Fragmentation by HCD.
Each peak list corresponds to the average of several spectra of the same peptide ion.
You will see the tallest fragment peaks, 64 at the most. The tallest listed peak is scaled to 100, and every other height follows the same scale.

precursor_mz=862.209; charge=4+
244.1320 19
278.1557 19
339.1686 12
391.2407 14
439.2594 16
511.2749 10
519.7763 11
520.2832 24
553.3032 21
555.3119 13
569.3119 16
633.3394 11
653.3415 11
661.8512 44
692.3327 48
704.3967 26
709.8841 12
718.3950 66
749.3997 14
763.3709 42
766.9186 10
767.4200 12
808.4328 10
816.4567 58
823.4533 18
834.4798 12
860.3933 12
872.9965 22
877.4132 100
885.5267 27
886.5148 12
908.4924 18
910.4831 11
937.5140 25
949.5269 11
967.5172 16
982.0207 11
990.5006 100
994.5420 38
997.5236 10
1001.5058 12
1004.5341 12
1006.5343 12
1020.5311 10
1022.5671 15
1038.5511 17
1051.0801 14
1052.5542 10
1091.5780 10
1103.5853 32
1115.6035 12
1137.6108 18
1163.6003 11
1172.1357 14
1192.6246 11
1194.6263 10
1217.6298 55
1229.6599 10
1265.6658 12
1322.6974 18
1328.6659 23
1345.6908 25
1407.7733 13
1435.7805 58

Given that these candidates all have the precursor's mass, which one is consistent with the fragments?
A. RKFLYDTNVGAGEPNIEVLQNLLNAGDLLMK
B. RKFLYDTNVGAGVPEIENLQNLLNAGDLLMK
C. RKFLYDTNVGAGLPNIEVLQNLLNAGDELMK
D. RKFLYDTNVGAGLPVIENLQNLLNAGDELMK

D, i.e. RKFLYDTNVGAGLPVIENLQNLLNAGDELMK.

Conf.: secure
Annotation: [(278.1557, "y2"), (391.2407, "y3"), (439.2594, "PVIE internal"), (519.7763, "b8^2"), (520.2832, "y4"), (553.3032, "PVIEN internal"), (569.3119, "b9^2"), (633.3394, "b11^2"), (653.3415, "b12-17^2"), (661.8512, "b12^2"), (692.3327, "y6"), (709.8841, "b13-17^2"), (718.3950, "b13^2"), (763.3709, "y7"), (766.9186, "b14^2"), (767.4200, "b14^2+i"), (816.4567, "b15^2"), (823.4533, "b6"), (860.3933, "y8-17"), (872.9965, "b16^2"), (877.4132, "y8"), (937.5140, "b17^2"), (990.5006, "y9"), (994.5420, "b18^2"), (997.5236, "y18-17^2"), (1020.5311, "b8-18"), (1038.5511, "b8"), (1051.0801, "b19^2"), (1103.5853, "y10"), (1137.6108, "b9"), (1172.1357, "b21^2"), (1194.6263, "b10"), (1217.6298, "y11"), (1265.6658, "b11"), (1322.6974, "b12"), (1328.6659, "y12-17"), (1345.6908, "y12"), (1407.7733, "a13"), (1435.7805, "b13")]